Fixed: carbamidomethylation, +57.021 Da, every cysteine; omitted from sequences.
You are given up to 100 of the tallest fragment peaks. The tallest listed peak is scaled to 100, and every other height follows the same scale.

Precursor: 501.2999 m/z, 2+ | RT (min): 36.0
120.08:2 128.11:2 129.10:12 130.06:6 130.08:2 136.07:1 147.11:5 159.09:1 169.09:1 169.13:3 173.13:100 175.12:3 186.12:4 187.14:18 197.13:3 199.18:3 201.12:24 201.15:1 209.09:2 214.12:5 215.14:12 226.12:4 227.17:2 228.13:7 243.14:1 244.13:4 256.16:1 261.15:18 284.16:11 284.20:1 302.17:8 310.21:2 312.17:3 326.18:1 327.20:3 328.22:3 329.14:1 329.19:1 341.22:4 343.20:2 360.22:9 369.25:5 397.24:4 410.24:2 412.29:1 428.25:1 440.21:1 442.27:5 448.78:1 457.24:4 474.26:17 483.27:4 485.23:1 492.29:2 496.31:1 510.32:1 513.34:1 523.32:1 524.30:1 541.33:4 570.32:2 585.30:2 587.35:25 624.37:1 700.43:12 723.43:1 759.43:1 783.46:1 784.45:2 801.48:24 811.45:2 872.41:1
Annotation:
- 147.11: y1
- 261.15: y2
- 360.22: y3
- 474.26: y4
- 587.35: y5
- 700.43: y6
- 801.48: y7
- 201.12: b2
- 302.17: b3
- 129.10: y1-18
- 130.08: y1-17
- 243.14: y2-18
- 244.13: y2-17
- 343.20: y3-17
- 457.24: y4-17
- 570.32: y5-17
- 783.46: y7-18
- 784.45: y7-17
- 448.78: y8-18^2
- 284.16: b3-18
- 397.24: b4-18
- 510.32: b5-18
- 624.37: b6-18
- 723.43: b7-18
- 173.13: a2
- 492.29: parent-18^2
- 186.12: internal NV-28
- 187.14: internal LT-28
- 197.13: internal LT-18
- 199.18: internal LI-28
- 214.12: internal NV
- 215.14: internal LT
- 227.17: internal LI
- 228.13: internal IN
- 310.21: internal LTL-18
- 327.20: internal INV
- 328.22: internal LTL
- 341.22: internal LIN
- 442.27: internal TLIN
Call: SLTLINVNK (high, 99%)
Modifications: none; Formula: C44H80N12O14; Calculated mass: 1000.5917 Da; Error: -6.4 ppm; Explained intensity: 85%; Bonds covered: 7 of 8; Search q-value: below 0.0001; Neutral mass: 1000.585 Da; Stretches of unproven order: S1-L2

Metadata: Protein digestion was performed with trypsin. The measurements used Orbitrap Exploris 480 as the mass spectrometer and HCD for fragmentation.